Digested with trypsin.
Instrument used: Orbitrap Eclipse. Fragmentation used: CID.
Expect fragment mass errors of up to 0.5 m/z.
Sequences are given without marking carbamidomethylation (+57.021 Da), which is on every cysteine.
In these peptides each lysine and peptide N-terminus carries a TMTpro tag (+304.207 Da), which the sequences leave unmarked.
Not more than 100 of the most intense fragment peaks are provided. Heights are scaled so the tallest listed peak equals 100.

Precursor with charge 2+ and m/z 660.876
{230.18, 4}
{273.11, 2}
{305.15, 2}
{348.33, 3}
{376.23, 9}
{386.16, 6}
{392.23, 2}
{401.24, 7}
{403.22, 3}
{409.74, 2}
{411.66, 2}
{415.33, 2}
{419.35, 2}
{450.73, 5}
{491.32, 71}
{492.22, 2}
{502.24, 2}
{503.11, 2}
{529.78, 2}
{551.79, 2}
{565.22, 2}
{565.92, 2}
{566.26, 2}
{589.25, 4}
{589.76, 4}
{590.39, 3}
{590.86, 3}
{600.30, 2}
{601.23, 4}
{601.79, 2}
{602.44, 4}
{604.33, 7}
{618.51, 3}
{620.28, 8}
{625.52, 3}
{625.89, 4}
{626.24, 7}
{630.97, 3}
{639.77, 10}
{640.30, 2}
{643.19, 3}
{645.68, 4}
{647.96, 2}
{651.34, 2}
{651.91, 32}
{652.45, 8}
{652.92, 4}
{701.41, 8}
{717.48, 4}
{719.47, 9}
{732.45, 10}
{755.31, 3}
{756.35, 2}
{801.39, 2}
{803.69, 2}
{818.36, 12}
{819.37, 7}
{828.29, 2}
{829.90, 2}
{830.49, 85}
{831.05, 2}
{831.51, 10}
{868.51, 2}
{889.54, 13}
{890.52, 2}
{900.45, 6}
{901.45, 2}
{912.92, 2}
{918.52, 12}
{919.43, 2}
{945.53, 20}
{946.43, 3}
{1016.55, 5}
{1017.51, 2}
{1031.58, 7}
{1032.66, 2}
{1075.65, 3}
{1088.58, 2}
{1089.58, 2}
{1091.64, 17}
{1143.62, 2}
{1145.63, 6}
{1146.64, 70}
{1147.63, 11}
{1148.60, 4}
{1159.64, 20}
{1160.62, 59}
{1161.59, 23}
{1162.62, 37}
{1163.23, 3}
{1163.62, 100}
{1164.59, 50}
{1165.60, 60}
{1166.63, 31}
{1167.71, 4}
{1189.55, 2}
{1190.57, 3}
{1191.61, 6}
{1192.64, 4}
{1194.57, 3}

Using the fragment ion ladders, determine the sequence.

In neutral form, the 2+ precursor at m/z 660.876 has a mass of 1319.737 Da.

With water plus a proton (19.018) as the starting point, the y ladder from the C-terminus reads:
y? 403.22: +384.20 = an open gap
y? 502.24: +99.02 = V
y? 589.25: +87.01 = S
y? 717.48: +128.23 = Q
y? 830.49: +113.01 = L/I
y? 945.53: +115.04 = D
Subtract the last y ion from the whole peptide (MH+): 375.21 = A with the terminal +304.21

From a start of one proton (1.007), the b ions read from the N-terminal end:
b1 376.23: +375.22 = A with the terminal +304.21
b2 491.32: +115.09 = D
b3 604.33: +113.01 = L/I
b4 732.45: +128.12 = Q
b? 918.52: +186.07 = perhaps W, or A + D, or E + G, or S + V (order unknown)
b? 1031.58: +113.06 = L/I
b? 1146.64: +115.06 = D
Final b -> MH+ less water: 156.09 = R

We match the spectrum to ADLQSVLDR, calculated mass 1319.737 Da. Telling L from I takes more than these masses.

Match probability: 99%
Peak annotations: y2-NH3 at 273.11; a1 at 348.33; b1 at 376.23; y3 at 403.22; b2 at 491.32; b2 iso1 at 492.22; y4 at 502.24; y5 at 589.25; b3 at 604.33; parent-H2O++ at 651.91; y6 at 717.48; b4 at 732.45; b5-H2O at 801.39; y7 at 830.49; b6-H2O at 900.45; b6 at 918.52; b6 iso1 at 919.43; y8 at 945.53; y8 iso1 at 946.43; b7 at 1031.58; b7 iso1 at 1032.66; b8 at 1146.64; b8 iso1 at 1147.63